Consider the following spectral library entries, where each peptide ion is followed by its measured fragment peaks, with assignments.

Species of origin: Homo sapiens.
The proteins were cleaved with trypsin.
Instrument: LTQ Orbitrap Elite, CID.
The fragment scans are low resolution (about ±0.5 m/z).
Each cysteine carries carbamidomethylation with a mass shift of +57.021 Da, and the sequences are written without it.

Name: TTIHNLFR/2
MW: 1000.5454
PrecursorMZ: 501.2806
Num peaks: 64
157.07 4 y1-H2O
182.16 7
183.15 8
203.10 6 b2
209.05 12
212.17 9
251.09 9
266.16 18
269.11 16
272.13 13
288.17 6 a3
305.25 12
310.11 6
316.10 8 b3
319.98 4
322.16 18 y2
329.18 4
343.91 71 y5^2+
363.26 10
365.50 22
368.34 4
370.14 14
371.15 7
373.04 5
388.11 16
390.53 13
400.58 17
419.21 8
421.30 24
425.30 9
435.50 17
446.53 6
449.17 17
456.32 11
470.35 26
535.26 10
538.35 7
549.30 43 y4
556.58 12
558.34 14
567.43 8
571.59 18
574.38 9
578.37 23
580.89 15
585.73 14
600.86 13
637.42 5
665.43 15
682.35 8
686.44 100 y5
693.52 7
696.41 5
709.33 7
727.36 5
730.43 7
745.60 6
761.03 13
786.81 6
788.50 6
799.44 24 y6
808.56 13
816.51 7
882.55 5 y7-H2O
Confidence: 98%

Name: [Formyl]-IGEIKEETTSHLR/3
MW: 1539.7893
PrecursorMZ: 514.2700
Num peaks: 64
170.07 18
175.11 12 y1
187.05 24
213.32 14 y3^2+
256.92 17
280.52 17
288.26 14 y2
307.31 26 y5^2+
328.25 18 b3
339.79 26
348.88 11
391.43 15
393.26 12
395.45 14
406.51 17
413.25 38
421.82 14
422.68 22
425.37 57 y3
430.40 15
433.02 22
451.98 18
455.90 15
461.40 21
467.44 100 y12^3+
470.14 13
477.71 27
479.88 12
487.95 53
541.63 21
549.77 16
550.74 74 y9^2+
555.99 13
557.23 15
559.79 14
563.51 17
564.39 18
580.43 26
598.20 45
599.01 14
607.62 79 y10^2+
613.35 51 y5
614.33 12 y5 isotope
617.29 13
618.52 41 b11-H2O^2+
642.78 23
649.76 51
652.11 26
657.06 12
658.06 53
663.24 16
671.50 14
673.59 20
679.69 14
692.11 16
700.79 23
712.63 19
714.51 13 y6
827.55 19 b7
828.51 24
833.45 12
906.49 15
910.60 13
972.60 19 y8
Confidence: 85%

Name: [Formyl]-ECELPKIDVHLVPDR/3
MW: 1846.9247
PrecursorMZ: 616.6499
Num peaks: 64
175.22 9 y1
215.21 8
237.10 8
350.52 12
356.13 11
368.89 31 y6^2+
369.76 11
387.27 40 y3
388.41 17
418.40 75 y7^2+
445.50 8
449.53 13
468.34 12 y4-H2O or y12^3+
486.32 25 y4
487.35 11
503.37 9
514.21 7
515.04 14
529.71 8
532.55 8 y9^2+
553.34 13
560.37 8 b4
564.64 22 y14^3+
565.39 10
572.16 18
589.02 8
622.49 14
625.41 14 b10^2+
626.44 13
630.76 16
636.62 13
640.01 9
645.28 100 y11^2+
646.19 20
661.38 10
662.61 18
667.87 9
673.65 16
682.66 35
686.26 9
690.36 13
692.56 8 y12-H2O^2+
695.47 8
696.81 9
699.50 13
702.54 8
720.98 14
722.62 19 b12-H2O^2+
727.81 15
731.56 16 b12^2+
766.24 19 y13^2+
767.20 13
769.75 15
804.49 8
824.25 14
838.15 13
839.12 8
861.70 12
903.61 9
910.12 8
1013.61 28 b8
1014.66 26
1015.75 10
1289.94 10
Confidence: 85%

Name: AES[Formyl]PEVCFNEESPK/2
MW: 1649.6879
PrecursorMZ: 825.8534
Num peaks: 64
331.15 12 y3
378.29 10
395.34 8 b4-H2O
424.23 10
460.13 8 y4
472.29 19
473.28 9
510.36 8
578.29 8
587.42 21
595.23 17
626.04 10
636.75 13
639.48 9
659.54 10
661.38 10
668.56 82 y11^2+
685.40 11 y6-H2O
702.26 8
703.39 21 y6
708.28 13
716.80 23
717.67 8
725.56 13
734.44 17
752.78 11
754.52 15
756.89 9
760.54 8
774.64 13
783.43 8 b7-H2O
790.74 100 y13^2+
796.55 10
798.50 15
850.48 39 y7
851.72 26
874.13 23
899.61 14
927.99 14
930.50 17 b8-H2O
931.73 18
962.36 25
965.34 11
966.05 8
976.26 8
988.36 17
989.82 10
996.85 8
1000.26 8
1010.45 94 y8
1011.41 39 y8 isotope
1062.95 9
1064.88 8
1073.54 12
1090.26 8
1099.40 10
1109.49 44 y9
1116.51 10
1117.50 10
1238.67 9 y10
1250.46 9
1335.64 10 y11
1407.51 10 b12
1450.63 9 y12
Confidence: 85%